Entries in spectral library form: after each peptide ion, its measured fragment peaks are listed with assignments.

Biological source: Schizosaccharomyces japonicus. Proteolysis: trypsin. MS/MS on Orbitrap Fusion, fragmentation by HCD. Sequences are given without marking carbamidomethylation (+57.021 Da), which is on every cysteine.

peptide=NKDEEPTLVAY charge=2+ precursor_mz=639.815
-----
(100.474 88)
(100.486 67)
(105.756 85)
(132.346 90)
(136.642 88)
(140.349 99)
(173.459 208)
(173.477 999)
(182.081 192) [y1]
(253.118 116) [y2]
(259.475 124)
(323.109 121)
(455.220 221) [b8-H2O(2+)]
(604.345 701)
(616.254 219) [b5]
(625.586 154)
(796.343 256) [b7-H2O]
(814.356 305) [b7]
(927.442 662) [b8]
(1002.013 174)
(1026.506 216) [b9]
-----
Conf.: very strong

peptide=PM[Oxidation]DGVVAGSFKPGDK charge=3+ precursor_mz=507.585
-----
(120.080 112) [imm(F)]
(129.102 203) [y1-H2O]
(147.113 79) [y1]
(173.473 226)
(245.095 132) [b2]
(272.123 87) [internal DGV]
(360.122 164) [b3]
(389.708 85) [y7(2+)]
(398.203 89) [y4-H2O]
(416.214 778) [y4]
(417.145 135) [b4]
(418.219 203) [y8(2+)]
(424.221 79)
(452.212 95) [b5-CH4SO]
(453.738 182) [y9(2+)]
(486.253 172) [precursor-CH4SO(3+)]
(488.218 250) [a5]
(498.204 80) [b5-H2O]
(501.585 105) [precursor-H2O(3+)]
(501.916 108) [precursor-NH3(3+)]
(516.212 999) [b5]
(544.310 230) [y5]
(551.279 90) [b6-CH4SO]
(587.281 104)
(615.282 731) [b6]
(638.833 139) [y13(2+)]
(687.824 73) [b14(2+)]
(689.328 88)
(691.379 251) [y6]
(712.342 210) [y14(2+)]
(743.348 81) [b8]
(778.406 279) [y7]
(816.472 125)
(817.436 102)
(829.305 130)
(835.432 839) [y8]
(837.425 85)
(888.461 129) [y9-H2O]
(906.469 562) [y9]
(1005.539 128) [y10]
-----
Conf.: very strong

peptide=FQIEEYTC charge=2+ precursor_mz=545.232
-----
(107.334 62)
(113.225 66)
(120.080 181) [imm(F)]
(133.043 105) [imm(C(cam))]
(136.075 160) [imm(Y)]
(142.325 68)
(162.022 191)
(165.102 160)
(173.129 66)
(173.465 402)
(173.485 273)
(179.048 999) [y1]
(193.097 85)
(197.673 67)
(201.123 122)
(219.043 83)
(246.144 115)
(262.085 94) [y2-H2O]
(276.134 483) [b2]
(280.096 524) [y2]
(345.212 85)
(362.437 80)
(372.180 171) [internal IEE]
(376.151 100)
(389.220 144) [b3]
(394.175 113)
(425.148 102) [y3-H2O]
(443.161 89) [y3]
(481.869 79)
(500.238 81) [internal QIEE]
(505.191 89)
(518.261 100) [b4]
(527.321 84)
(536.180 96)
(647.305 123) [b5]
(683.238 103) [y5-H2O]
(765.351 79)
(796.310 96) [y6-H2O]
(810.360 110) [b6]
(829.092 77)
-----
Conf.: very strong

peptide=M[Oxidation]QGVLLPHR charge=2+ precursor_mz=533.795
-----
(157.133 383)
(157.306 63)
(165.070 133)
(169.093 64)
(173.467 831)
(173.486 372)
(175.119 74) [y1]
(185.128 189)
(185.233 80)
(218.905 96)
(239.094 84)
(276.101 148) [b2]
(331.558 79)
(333.122 185) [b3]
(366.180 106)
(381.208 89)
(392.204 106) [y3-NH3]
(402.200 80)
(409.231 822) [y3]
(415.188 115)
(432.190 217) [b4]
(488.709 308)
(489.705 103)
(497.285 143)
(516.271 197)
(522.313 389) [y4]
(524.702 424)
(545.276 154) [b5]
(602.703 105)
(621.339 151)
(626.327 88)
(635.399 639) [y5]
(734.469 229) [y6]
(739.408 139)
(791.491 999) [y7]
(807.390 208)
(810.445 256)
(853.280 101)
(881.484 610)
(919.540 112) [y8]
-----
Conf.: very strong

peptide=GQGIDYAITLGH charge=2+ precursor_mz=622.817
-----
(101.970 79)
(113.291 109)
(113.299 109)
(121.921 77)
(166.076 114)
(173.468 999)
(173.487 287)
(186.087 200) [b2]
(200.103 172)
(213.099 136) [y2]
(230.923 139)
(243.108 226) [b3]
(247.612 150)
(307.177 162)
(401.815 148)
(401.940 138)
(427.230 301) [y4]
(436.181 158)
(540.311 350) [y5]
(568.536 150)
(611.356 300) [y6]
(613.885 156)
(701.352 157)
(774.423 214) [y7]
(889.441 661) [y8]
(891.962 171)
(945.499 213)
(984.383 238)
(1059.545 374) [y10]
-----
Conf.: very strong